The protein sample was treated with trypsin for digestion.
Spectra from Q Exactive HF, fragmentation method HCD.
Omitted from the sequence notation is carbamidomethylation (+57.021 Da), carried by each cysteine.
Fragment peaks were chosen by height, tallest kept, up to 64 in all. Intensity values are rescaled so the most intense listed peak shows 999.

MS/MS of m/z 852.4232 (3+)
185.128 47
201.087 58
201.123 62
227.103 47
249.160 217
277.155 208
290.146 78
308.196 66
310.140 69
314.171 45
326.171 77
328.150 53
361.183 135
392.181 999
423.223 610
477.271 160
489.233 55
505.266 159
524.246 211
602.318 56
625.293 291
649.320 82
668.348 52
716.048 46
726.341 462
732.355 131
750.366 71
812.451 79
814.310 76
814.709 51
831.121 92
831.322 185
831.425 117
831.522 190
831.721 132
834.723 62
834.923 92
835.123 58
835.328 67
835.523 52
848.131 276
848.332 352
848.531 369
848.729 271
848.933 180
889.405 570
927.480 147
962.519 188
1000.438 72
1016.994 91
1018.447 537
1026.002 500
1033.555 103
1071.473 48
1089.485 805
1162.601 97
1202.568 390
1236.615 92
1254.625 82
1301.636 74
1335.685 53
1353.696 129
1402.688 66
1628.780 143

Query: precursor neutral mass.
2554.248 Da, which is the difference m/z − 1.00728 multiplied by 3.

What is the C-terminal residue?
It is arginine (R).

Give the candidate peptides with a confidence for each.
LYDLPPLDPETVIAEYTTYADR - 0.99

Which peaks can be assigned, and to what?
| m/z | ion |
|---|---|
| 290.146 | y2 |
| 361.183 | y3 |
| 524.246 | y4 |
| 625.293 | y5 |
| 726.341 | y6 |
| 889.405 | y7 |
| 1018.447 | y8 |
| 1089.485 | y9 |
| 1202.568 | y10 |
| 1301.636 | y11 |
| 1402.688 | y12 |
| 1628.780 | y14 |
| 1026.002 | y18++ |
| 277.155 | b2 |
| 392.181 | b3 |
| 505.266 | b4 |
| 602.318 | b5 |
| 812.451 | b7 |
| 927.480 | b8 |
| 1254.625 | b11 |
| 1353.696 | b12 |
| 1000.438 | y8-H2O |
| 1071.473 | y9-H2O |
| 1016.994 | y18-H2O++ |
| 1236.615 | b11-H2O |
| 1335.685 | b12-H2O |
| 249.160 | a2 |
| 477.271 | a4 |
| 185.128 | IA internal |
| 201.087 | AE internal |
| 201.123 | TV internal |
| 227.103 | PE internal |
| 308.196 | LPP internal |
| 310.140 | PET-H2O internal |
| 314.171 | IAE internal |
| 326.171 | DLP internal |
| 328.150 | PET internal |
| 423.223 | DLPP internal |
| 489.233 | YDLP internal |
| 649.320 | PPLDPE internal |